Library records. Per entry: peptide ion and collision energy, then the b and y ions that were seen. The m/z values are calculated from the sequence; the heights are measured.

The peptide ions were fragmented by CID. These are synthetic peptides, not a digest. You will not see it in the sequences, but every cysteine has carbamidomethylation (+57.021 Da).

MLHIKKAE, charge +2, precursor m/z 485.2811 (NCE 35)
[148.060, 2] = y1+
[219.098, 5] = y2+
[245.132, 4] = b2+
[347.193, 9] = y3+
[363.219, 100] = y6++
[376.236, 6] = b6++
[382.191, 27] = b3+
[411.755, 21] = b7++
[419.761, 14] = y7++
[475.287, 18] = y4+
[495.275, 7] = b4+
[588.372, 26] = y5+
[623.370, 4] = b5+
[725.430, 19] = y6+
[751.465, 6] = b6+
[822.502, 3] = b7+
[838.515, 2] = y7+

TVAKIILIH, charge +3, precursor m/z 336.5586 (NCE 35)
[156.077, 2] = y1+
[200.631, 3] = b4++
[201.123, 12] = b2+
[248.168, 1] = y4++
[304.710, 2] = y5++
[313.715, 2] = b6++
[382.245, 6] = y3+
[404.276, 100] = y7++
[453.810, 6] = y8++
[495.329, 2] = y4+
[608.413, 4] = y5+

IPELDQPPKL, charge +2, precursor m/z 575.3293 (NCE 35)
[211.144, 2] = b2+
[340.187, 6] = b3+
[357.250, 4] = y3+
[453.271, 2] = b4+
[454.302, 17] = y4+
[509.782, 5] = b9++
[518.787, 100] = y9++
[568.298, 6] = b5+
[582.361, 6] = y5+
[696.356, 12] = b6+
[697.388, 9] = y6+
[793.409, 2] = b7+
[810.472, 8] = y7+
[939.515, 9] = y8+
[1018.557, 1] = b9+
[1036.567, 5] = y9+

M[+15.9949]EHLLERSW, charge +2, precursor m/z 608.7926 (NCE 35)
[205.097, 2] = y1+
[277.085, 2] = b2+
[292.129, 2] = y2+
[414.144, 12] = b3+
[448.230, 14] = y3+
[463.232, 12] = b7++
[470.754, 64] = y7++
[506.748, 13] = b8++
[527.228, 13] = b4+
[535.275, 2] = y8++
[577.273, 100] = y4+
[640.312, 8] = b5+
[690.357, 48] = y5+
[769.355, 7] = b6+
[803.441, 31] = y6+
[925.456, 2] = b7+
[940.500, 13] = y7+
[1012.488, 3] = b8+

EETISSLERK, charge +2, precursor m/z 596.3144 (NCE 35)
[259.092, 5] = b2+
[303.214, 22] = y2+
[360.140, 14] = b3+
[416.748, 8] = y7++
[432.257, 11] = y3+
[467.272, 43] = y8++
[523.262, 8] = b9++
[531.793, 11] = y9++
[545.341, 14] = y4+
[632.373, 30] = y5+
[719.405, 100] = y6+
[832.489, 19] = y7+
[933.536, 19] = y8+
[1045.516, 8] = b9+

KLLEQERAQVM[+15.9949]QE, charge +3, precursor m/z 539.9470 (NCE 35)
[276.119, 9] = y2+
[423.154, 8] = y3+
[449.261, 2] = b7++
[484.313, 4] = b4+
[522.223, 8] = y4+
[548.809, 11] = b9++
[598.343, 41] = b10++
[671.861, 100] = b11++
[688.827, 2] = y11++
[735.890, 68] = b12++
[745.369, 5] = y12++

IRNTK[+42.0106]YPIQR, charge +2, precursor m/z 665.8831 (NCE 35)
[270.192, 13] = b2+
[303.178, 7] = y2+
[328.198, 2] = b5++
[338.692, 12] = y5++
[384.235, 6] = b3+
[409.730, 6] = b6++
[416.262, 4] = y3+
[423.745, 5] = y6++
[458.256, 12] = b7++
[474.269, 2] = y7++
[485.283, 10] = b4+
[513.314, 84] = y4+
[514.798, 18] = b8++
[531.291, 4] = y8++
[578.827, 5] = b9++
[609.341, 16] = y9++
[655.389, 26] = b5+
[676.378, 58] = y5+
[818.452, 100] = b6+
[846.483, 27] = y6+
[915.505, 4] = b7+
[947.531, 27] = y7+
[1028.589, 45] = b8+
[1061.574, 82] = y8+
[1156.647, 72] = b9+

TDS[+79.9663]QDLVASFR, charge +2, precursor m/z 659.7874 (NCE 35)
[217.082, 3] = b2+
[290.166, 1] = y5++
[322.187, 12] = y2+
[346.708, 8] = y6++
[384.080, 4] = b3+
[404.222, 2] = y7++
[409.219, 49] = y3+
[468.251, 3] = y8++
[480.257, 100] = y4+
[512.139, 13] = b4+
[551.750, 5] = y9++
[579.325, 42] = y5+
[609.264, 9] = y10++
[627.166, 33] = b5+
[692.409, 14] = y6+
[740.250, 3] = b6+
[807.436, 13] = y7+
[839.318, 8] = b7+
[910.355, 12] = b8+
[935.495, 4] = y8+
[997.387, 2] = b9+
[1102.493, 4] = y9+
[1144.456, 2] = b10+

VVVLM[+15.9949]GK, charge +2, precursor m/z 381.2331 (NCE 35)
[199.144, 36] = b2+
[282.165, 2] = y5++
[298.213, 6] = b3+
[351.170, 2] = y3+
[464.254, 11] = y4+
[563.322, 100] = y5+
[662.391, 3] = y6+

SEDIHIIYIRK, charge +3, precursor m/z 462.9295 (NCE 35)
[217.082, 8] = b2+
[332.109, 3] = b3+
[348.172, 1] = b6++
[403.268, 3] = y6++
[404.714, 2] = b7++
[416.298, 2] = y3+
[445.193, 19] = b4+
[471.798, 5] = y7++
[528.340, 10] = y8++
[579.361, 7] = y4+
[582.252, 2] = b5+
[585.853, 100] = y9++
[620.838, 2] = b10++
[650.375, 9] = y10++
[692.445, 3] = y5+
[695.336, 2] = b6+

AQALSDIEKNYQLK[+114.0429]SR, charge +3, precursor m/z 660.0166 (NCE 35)
[200.103, 7] = b2+
[262.151, 3] = y2+
[271.140, 11] = b3+
[373.219, 1] = y5++
[384.224, 4] = b4+
[454.751, 4] = y6++
[471.256, 2] = b5+
[504.289, 11] = y3+
[511.773, 1] = y7++
[535.777, 1] = b10++
[575.820, 6] = y8++
[586.283, 2] = b6+
[617.373, 20] = y4+
[640.341, 8] = y9++
[681.338, 7] = b12++
[696.883, 8] = y10++
[699.367, 2] = b7+
[737.880, 5] = b13++
[745.432, 11] = y5+
[754.397, 11] = y11++
[797.913, 38] = y12++
[828.410, 2] = b8+
[854.455, 54] = y13++
[858.949, 4] = b14++
[889.973, 100] = y14++
[902.465, 2] = b15++
[908.495, 1] = y6+
[956.505, 1] = b9+
[1070.548, 2] = b10+
[1233.611, 1] = b11+

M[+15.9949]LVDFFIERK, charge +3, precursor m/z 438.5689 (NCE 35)
[261.127, 12] = b2+
[273.174, 12] = y4++
[303.214, 6] = y2+
[346.708, 12] = y5++
[360.195, 6] = b3+
[420.242, 41] = y6++
[432.257, 12] = y3+
[475.222, 12] = b4+
[477.756, 41] = y7++
[527.290, 100] = y8++
[545.341, 12] = y4+
[584.297, 35] = b9++